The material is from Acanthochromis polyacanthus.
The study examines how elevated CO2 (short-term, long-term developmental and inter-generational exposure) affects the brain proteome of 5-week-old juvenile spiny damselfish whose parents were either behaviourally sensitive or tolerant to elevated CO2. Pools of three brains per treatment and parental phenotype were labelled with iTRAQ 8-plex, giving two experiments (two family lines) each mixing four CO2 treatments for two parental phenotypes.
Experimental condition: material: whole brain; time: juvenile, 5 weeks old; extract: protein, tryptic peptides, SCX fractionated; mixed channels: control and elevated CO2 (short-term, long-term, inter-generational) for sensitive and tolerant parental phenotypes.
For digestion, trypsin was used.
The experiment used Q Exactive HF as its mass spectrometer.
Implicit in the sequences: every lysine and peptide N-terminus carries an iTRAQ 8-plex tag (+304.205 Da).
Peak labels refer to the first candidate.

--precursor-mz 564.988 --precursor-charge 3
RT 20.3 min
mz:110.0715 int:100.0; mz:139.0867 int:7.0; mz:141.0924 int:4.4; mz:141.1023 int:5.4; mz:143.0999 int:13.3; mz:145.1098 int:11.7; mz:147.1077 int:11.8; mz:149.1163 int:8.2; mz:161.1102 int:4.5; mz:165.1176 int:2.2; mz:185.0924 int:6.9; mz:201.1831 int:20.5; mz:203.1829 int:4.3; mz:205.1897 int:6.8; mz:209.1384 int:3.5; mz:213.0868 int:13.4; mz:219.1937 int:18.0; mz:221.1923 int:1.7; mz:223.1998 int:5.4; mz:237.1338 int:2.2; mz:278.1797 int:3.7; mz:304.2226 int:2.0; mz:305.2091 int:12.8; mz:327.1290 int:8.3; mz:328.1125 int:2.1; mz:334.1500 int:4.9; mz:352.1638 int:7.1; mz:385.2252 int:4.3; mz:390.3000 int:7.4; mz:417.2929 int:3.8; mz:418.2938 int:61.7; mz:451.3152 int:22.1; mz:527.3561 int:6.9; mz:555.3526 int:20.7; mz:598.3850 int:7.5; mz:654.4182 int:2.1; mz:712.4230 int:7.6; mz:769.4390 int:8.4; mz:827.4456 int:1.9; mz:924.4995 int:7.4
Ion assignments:
y1 451.3152
y2 598.3850
y3 712.4230
y4 827.4456
y5 924.4995
b1 418.2938
b2 555.3526
b2^2+ 278.1797
b3 654.4182
b4 769.4390
b4^2+ 385.2252
a1 390.3000
a2 527.3561
int(DP-28) 185.0924
int(HV-28) 209.1384
int(DP) 213.0868
int(HV) 237.1338
int(PDN) 327.1290
int(DPD) 328.1125
immonium H 110.0715
intact tag 305.2091
Potential peptides: {"LHVDPDNFK": "confident"}
Modified residues: only the fixed ones; Monoisotopic mass: 1691.9456 Da; Matched intensity: 69%; Bonds covered: 8 of 8; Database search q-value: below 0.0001